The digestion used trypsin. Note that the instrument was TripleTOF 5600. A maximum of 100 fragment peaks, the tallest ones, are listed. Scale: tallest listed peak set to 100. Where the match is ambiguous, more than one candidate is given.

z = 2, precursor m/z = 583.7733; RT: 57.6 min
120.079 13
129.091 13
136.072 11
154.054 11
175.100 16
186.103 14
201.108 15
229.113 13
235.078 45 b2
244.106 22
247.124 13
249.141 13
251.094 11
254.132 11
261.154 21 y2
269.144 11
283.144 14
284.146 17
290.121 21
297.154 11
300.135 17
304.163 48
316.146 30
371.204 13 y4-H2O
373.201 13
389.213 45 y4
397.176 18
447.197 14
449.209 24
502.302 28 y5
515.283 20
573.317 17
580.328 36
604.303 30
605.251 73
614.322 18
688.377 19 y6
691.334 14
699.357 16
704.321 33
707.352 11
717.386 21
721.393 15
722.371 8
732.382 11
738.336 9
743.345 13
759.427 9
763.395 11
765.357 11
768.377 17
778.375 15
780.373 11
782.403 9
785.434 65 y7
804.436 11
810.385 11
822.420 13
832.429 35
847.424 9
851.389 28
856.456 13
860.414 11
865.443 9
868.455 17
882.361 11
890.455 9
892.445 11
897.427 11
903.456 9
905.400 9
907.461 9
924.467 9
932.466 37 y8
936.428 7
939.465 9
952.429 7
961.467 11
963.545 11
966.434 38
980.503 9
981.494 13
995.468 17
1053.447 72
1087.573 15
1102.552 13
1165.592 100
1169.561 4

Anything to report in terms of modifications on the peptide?
Yes - oxidation on M2 and oxidation on M3.

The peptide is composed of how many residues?
10 residues long.

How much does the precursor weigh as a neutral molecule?
Computed: 1165.532 Da. Method: (m/z − 1.00728) × 2.

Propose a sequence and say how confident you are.
SM(ox)M(ox)PWIGANK, very high